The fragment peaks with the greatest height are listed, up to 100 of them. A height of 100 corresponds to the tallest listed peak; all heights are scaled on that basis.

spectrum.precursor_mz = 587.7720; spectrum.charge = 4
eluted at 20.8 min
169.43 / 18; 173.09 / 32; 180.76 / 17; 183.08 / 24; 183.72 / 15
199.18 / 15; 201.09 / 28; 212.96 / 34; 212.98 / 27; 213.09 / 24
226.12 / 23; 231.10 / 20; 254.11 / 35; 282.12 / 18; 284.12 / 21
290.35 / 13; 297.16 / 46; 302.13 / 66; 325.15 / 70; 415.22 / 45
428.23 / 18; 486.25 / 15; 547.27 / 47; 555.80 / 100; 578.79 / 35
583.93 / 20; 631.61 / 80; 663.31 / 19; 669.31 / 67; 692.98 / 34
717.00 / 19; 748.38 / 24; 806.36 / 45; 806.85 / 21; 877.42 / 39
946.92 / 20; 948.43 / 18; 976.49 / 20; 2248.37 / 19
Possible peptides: {"EAAALGSHGSC(+71.04)STEVEKDTQEK": 0.90}
Calculated mass: 2347.0598 Da
Intensity explained: 51%
Source protein: V-type proton ATPase subunit G 1 (ATP6V1G1, P79251)
Location: 59-80
Order not fixed by the main ion series: E1-A2, G6-H8, G9-E14, K17-K22
Interpreted peaks:
y6: 748.38
y7 +E: 877.42
y8 +V: 976.49
y14++: 806.36
y17++ +GSH: 946.92
y17+++: 631.61
y18+++ +L: 669.31
y19+++ +A: 692.98
b2 +EA: 201.09
y5-NH3++: 302.13
b2-H2O: 183.08
b3-H2O: 254.11
b4-H2O: 325.15
a2: 173.09
internal TE-H2O: 213.09
internal TE: 231.10
internal EVEK: 486.25

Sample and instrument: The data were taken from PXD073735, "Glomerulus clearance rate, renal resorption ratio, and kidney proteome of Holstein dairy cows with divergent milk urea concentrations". Taxon: Bos taurus. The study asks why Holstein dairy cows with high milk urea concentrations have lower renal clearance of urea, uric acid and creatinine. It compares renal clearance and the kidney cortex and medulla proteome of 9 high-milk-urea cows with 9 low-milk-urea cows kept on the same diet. Experimental condition: strain: German Holstein; material: kidney cortex and medulla; medium: total mixed ration, 15% crude protein. The protease here was trypsin. MS/MS acquired on Q Exactive HF.